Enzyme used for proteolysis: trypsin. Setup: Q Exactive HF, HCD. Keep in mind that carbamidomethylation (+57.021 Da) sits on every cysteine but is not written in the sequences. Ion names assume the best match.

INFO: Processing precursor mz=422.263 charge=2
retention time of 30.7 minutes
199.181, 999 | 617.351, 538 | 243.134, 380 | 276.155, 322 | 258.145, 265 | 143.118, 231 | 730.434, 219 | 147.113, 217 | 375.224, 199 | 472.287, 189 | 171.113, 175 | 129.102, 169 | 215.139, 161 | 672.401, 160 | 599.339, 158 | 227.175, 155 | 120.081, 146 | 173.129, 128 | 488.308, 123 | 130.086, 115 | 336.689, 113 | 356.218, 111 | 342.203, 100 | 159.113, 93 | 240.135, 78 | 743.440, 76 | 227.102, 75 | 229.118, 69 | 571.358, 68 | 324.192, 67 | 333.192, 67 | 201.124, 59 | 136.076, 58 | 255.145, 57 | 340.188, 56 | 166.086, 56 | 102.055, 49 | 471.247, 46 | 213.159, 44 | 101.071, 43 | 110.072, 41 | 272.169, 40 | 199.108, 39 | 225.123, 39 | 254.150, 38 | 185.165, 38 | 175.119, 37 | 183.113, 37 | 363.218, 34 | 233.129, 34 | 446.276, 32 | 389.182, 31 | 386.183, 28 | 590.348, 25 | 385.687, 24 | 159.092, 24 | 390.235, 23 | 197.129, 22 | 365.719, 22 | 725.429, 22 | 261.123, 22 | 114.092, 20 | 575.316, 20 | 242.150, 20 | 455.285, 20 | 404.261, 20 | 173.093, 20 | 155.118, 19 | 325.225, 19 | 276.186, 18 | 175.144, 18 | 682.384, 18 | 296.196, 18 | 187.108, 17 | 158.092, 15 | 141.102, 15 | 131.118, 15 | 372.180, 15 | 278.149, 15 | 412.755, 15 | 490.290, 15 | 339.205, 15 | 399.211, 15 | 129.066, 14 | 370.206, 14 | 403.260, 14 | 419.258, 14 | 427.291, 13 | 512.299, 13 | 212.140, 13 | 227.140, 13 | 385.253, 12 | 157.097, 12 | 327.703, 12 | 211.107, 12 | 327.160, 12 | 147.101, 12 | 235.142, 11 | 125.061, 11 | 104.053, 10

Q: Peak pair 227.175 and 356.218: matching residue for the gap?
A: They sit 129.043 apart, and that matches glutamate (E) (residue mass 129.043).

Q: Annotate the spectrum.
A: 102.055 [imm E]; 129.102 [y1-H2O]; 130.086 [y1-NH3]; 147.113 [y1]; 185.165 [int. LV-CO]; 199.181 [a2]; 201.124 [int. VE-CO]; 211.107 [int. VE-H2O]; 213.159 [int. LV]; 215.139 [int. IE-CO]; 225.123 [int. IE-H2O]; 227.175 [b2]; 229.118 [int. VE]; 243.134 [int. IE]; 258.145 [y2-H2O]; 276.155 [y2]; 324.192 [int. ELV-H2O]; 342.203 [int. ELV]; 356.218 [b3]; 365.719 [y6++]; 375.224 [y3]; 455.285 [int. IELV]; 471.247 [int. ELVE]; 488.308 [y4]; 599.339 [y5-H2O]; 617.351 [y5]; 730.434 [y6]

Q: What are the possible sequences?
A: LIELVEK
How sure: 0.99

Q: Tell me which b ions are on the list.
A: b2 and b3.

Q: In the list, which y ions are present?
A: y1, y2, y3, y4, y5 and y6.

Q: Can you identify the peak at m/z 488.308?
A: m/z 488.308 is y4: the last 4 residues (LVEK), charge 1+.

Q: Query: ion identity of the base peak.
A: At m/z 199.181: a2, corresponding to the first 2 residues (LI), charge 1+, minus CO.